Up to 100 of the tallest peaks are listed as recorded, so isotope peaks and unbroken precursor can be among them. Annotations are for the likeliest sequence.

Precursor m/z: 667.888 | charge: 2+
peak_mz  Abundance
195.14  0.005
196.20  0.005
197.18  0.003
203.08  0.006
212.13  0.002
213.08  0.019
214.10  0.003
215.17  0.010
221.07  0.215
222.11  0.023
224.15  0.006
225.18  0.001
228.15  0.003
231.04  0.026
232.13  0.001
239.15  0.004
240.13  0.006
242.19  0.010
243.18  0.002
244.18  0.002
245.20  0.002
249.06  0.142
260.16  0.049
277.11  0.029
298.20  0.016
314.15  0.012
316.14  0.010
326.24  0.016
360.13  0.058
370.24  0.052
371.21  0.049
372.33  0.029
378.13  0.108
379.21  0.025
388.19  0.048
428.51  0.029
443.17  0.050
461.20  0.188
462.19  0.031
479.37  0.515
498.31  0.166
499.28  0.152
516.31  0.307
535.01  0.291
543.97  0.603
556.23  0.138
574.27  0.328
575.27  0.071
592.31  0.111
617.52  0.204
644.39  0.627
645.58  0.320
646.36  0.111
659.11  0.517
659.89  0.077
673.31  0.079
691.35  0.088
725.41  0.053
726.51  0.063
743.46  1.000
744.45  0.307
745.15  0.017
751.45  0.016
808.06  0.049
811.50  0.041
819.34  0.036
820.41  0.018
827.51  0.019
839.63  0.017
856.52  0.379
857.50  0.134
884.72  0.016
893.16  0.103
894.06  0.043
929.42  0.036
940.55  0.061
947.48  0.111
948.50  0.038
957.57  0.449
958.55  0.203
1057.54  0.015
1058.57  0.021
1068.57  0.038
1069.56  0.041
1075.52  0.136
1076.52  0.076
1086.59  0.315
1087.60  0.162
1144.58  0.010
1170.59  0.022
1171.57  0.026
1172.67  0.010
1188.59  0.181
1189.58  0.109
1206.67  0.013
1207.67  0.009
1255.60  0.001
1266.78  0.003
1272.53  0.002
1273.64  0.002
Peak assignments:
260.16 → y2 +IK
388.19 → y3 +Q
516.31 → y4 +Q
644.39 → y5 +K
743.46 → y6 +V
856.52 → y7 +I
957.57 → y8 +T
1086.59 → y9 +E
543.97 → y9++
617.52 → y10++ +F
249.06 → b2 +TF
378.13 → b3 +E
592.31 → b5 +TI
691.35 → b6 +V
819.34 → b7 +K
947.48 → b8 +Q
1075.52 → b9 +Q
1188.59 → b10 +I
370.24 → y3-H2O
498.31 → y4-H2O
725.41 → y6-H2O
726.51 → y6-NH3
940.55 → y8-NH3
1068.57 → y9-H2O
1069.56 → y9-NH3
535.01 → y9-H2O++
231.04 → b2-H2O
360.13 → b3-H2O
461.20 → b4-H2O
574.27 → b5-H2O
673.31 → b6-H2O
929.42 → b8-H2O
1058.57 → b9-NH3
1170.59 → b10-H2O
1171.57 → b10-NH3
221.07 → a2
479.37 → y8++ or b4
659.11 → precursor-H2O++
379.21 → b3 13C
645.58 → y5 13C
744.45 → y6 13C
820.41 → b7 13C
857.50 → y7 13C
948.50 → b8 13C
958.55 → y8 13C
1076.52 → b9 13C
1087.60 → y9 13C
1172.67 → b10-NH3 13C
1189.58 → b10 13C
Candidates, best first: {"TFETIVKQQIK": 0.99}
Molecular formula: C61H103N15O18; Cleavages seen: 10 of 10; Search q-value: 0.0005; Protein's organism: Homo sapiens; Precursor neutral mass: 1333.761 Da; Residues the ladder does not order: none

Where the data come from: Source organism: Homo sapiens. The sample: strain: 293T; material: cell lysate; extract: streptavidin affinity purification. enzyme=trypsin. For these measurements the instrument was LTQ Orbitrap Velos. Fragments were measured at unit resolution, so match them within 0.5 m/z.